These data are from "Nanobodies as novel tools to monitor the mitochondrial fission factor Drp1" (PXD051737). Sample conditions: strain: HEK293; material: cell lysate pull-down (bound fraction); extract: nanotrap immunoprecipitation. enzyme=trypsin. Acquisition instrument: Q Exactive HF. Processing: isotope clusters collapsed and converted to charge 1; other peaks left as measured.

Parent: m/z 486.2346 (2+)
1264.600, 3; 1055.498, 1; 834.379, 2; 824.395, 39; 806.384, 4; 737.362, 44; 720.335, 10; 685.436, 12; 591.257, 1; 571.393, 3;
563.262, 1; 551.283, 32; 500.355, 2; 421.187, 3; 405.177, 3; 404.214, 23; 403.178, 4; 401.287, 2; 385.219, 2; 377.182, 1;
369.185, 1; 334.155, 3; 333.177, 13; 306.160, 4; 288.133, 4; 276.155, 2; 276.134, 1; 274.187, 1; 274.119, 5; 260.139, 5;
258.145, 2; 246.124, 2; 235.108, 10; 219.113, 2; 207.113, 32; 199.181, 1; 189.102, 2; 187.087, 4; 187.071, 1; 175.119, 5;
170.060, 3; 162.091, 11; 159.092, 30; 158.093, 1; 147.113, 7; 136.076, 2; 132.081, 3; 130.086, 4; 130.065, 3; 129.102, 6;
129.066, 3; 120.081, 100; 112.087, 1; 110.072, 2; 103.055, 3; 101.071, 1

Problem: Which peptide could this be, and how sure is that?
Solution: FSWFAGEK
Reliability: 99%

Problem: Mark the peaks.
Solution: 101.071 (internal AG-28), 120.081 (imm. F), 129.066 (internal AG), 129.102 (y1-18), 130.086 (y1-17), 147.113 (y1), 159.092 (imm. W), 187.071 (internal GE), 207.113 (a2), 219.113 (internal FA), 235.108 (b2), 246.124 (internal SW-28), 258.145 (y2-18), 274.119 (internal SW), 276.134 (internal FAG), 276.155 (y2), 306.160 (internal WF-28), 333.177 (y3), 334.155 (internal WF), 369.185 (y6^2+), 403.178 (b3-18), 404.214 (y4), 405.177 (internal FAGE), 421.187 (b3), 551.283 (y5), 720.335 (y6-17), 737.362 (y6), 806.384 (y7-18), 824.395 (y7)